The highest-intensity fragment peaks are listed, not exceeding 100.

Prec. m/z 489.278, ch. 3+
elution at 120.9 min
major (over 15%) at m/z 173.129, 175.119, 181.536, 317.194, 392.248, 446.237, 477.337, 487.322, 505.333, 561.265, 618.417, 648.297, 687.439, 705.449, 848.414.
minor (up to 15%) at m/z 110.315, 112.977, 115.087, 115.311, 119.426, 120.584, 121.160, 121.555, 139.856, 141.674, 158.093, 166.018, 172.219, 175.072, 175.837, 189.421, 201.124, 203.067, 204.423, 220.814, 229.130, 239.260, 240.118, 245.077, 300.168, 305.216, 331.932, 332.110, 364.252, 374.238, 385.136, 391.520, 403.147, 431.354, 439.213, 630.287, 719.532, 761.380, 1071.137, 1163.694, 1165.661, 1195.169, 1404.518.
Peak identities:
175.119 y1+ +R
317.194 y3+ +AA
446.237 y4+ +E
561.265 y5+ +D
648.297 y6+ +S
761.380 y7+ +I
848.414 y8+ +S
392.248 b1+ +(tmtpro)-S
505.333 b2+ +I
618.417 b3+ +L
705.449 b4+ +S
158.093 y1-NH3+
229.130 y2-NH3+
300.168 y3-NH3+
630.287 y6-H2O+
487.322 b2-H2O+
687.439 b4-H2O+
364.252 a1+
477.337 a2+
173.129 int. LS-CO
175.072 int. SD-CO
201.124 int. LS
203.067 int. SD
245.077 int. DE
332.110 int. SDE
403.147 int. SDEA
305.216 cleaved tag
Proposed peptide: (tmtpro)-SILSISDEAAR
Match confidence: 99%
Could also be: none close
Monoisotopic mass: 1464.8109 Da | Explained intensity: 80% | Bond coverage: 9 of 10 | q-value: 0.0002 | From protein: Cysteine--tRNA ligase, cytoplasmic (Cars1, Q9ER72)

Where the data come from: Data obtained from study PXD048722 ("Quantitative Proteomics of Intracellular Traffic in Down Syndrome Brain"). Species: Mus musculus. The sample: strain: Ts65Dn x B6C3F1 offspring; material: cerebral cortex synaptic fraction; extract: Triton-insoluble synaptic fraction. Peptides were produced with trypsin as the protease. Instrument: Orbitrap Fusion.